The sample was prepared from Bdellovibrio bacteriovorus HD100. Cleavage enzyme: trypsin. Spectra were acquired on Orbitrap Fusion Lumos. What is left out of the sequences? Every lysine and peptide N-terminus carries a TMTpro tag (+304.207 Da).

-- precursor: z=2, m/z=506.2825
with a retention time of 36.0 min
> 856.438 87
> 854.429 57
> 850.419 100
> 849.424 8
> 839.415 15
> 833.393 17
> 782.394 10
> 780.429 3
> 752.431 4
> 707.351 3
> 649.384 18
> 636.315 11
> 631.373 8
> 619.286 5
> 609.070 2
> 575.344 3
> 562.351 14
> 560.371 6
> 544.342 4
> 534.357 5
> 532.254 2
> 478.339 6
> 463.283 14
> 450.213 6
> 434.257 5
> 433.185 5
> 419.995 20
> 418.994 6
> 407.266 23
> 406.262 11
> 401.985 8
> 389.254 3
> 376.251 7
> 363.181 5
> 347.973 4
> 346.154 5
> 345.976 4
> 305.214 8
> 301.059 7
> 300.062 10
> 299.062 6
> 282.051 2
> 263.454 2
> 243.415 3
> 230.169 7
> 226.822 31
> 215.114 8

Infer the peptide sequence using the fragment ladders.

The uncharged mass of the precursor at m/z 506.2825 (2+) is 1010.550 Da.

y series, reading in from the C-terminus, initial value water plus a proton (19.018):
y ion 363.181: +344.163 = a stretch of undetermined residues
y ion 450.213: +87.032 = S
y ion 636.315: +186.102 = possibly S + V
Gap between the last y ion and the whole peptide (MH+): 375.24 = A with the terminal +304.21

b series read N-terminus first; origin at a proton (1.007):
b1 376.251: +375.244 = A with the terminal +304.21
b2 463.283: +87.032 = S
b3 562.351: +99.068 = V
b4 649.384: +87.033 = S
b5 780.429: +131.045 = M
The last b ion falls 213.12 short of MH+ minus water, which corresponds to possibly G + R, or N + V

These singly charged ions give only part of the sequence: ASVSM{213.12}.

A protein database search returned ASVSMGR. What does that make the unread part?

213.12 = GR (calculated 213.123)
Its calculated mass is 1010.550 Da, and the precursor gives 1010.550.

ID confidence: 0.99
Peak labels:
215.114,y2-NH3
305.214,cleaved tag
346.154,y3-NH3
363.181,y3
376.251,b1
433.185,y4-NH3
450.213,y4
463.283,b2
532.254,y5-NH3
534.357,a3
544.342,b3-H2O
562.351,b3
619.286,y6-NH3
631.373,b4-H2O
636.315,y6
649.384,b4
752.431,a5
780.429,b5